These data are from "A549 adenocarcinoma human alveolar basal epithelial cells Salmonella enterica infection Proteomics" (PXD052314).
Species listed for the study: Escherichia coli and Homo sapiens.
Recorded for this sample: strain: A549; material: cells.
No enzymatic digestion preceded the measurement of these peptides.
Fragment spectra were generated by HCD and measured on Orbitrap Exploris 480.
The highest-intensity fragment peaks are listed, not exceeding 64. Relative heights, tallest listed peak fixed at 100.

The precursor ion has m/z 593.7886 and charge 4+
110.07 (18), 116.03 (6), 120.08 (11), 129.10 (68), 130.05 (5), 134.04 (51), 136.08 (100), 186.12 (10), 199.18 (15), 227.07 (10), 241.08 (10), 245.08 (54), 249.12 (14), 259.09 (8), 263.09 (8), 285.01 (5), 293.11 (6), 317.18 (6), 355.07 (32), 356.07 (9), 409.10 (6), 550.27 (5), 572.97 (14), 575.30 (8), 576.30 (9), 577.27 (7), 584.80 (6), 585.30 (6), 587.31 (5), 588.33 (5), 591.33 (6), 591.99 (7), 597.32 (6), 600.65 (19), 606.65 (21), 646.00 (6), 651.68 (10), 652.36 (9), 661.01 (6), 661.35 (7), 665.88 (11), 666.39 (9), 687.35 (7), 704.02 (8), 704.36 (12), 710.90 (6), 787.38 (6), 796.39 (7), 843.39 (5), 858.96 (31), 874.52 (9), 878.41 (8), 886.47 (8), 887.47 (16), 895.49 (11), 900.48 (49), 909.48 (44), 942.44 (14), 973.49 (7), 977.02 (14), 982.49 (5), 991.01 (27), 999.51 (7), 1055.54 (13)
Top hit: LLKFRTDKGRDPSSDTYEED
P(correct): 0.90
Could also be: none
Precursor mass error: -1.6 ppm | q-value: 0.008 | Source protein: SUMO-activating enzyme subunit 1 (SAE1, Q9UBE0) | Protein positions: 246-265 | Observed mass: 2371.125 Da
Peak identities:
136.08	immonium Y
245.08	y2-18
134.04	y1
900.48	b16-18^2
909.48	b16^2
858.96	b15^2
991.01	b17^2
606.65	b16^3
199.18	a2
572.97	b15^3
1055.54	b18^2
704.36	b18^3 iso1
665.88	b11^2
120.08	immonium F
241.08	int(EE-18)
186.12	int(KG)
874.52	b7
259.09	int(EE)
704.02	b18^3
263.09	y2
293.11	int(YE)
116.03	y1-18
661.01	b17^3
982.49	b17-17^2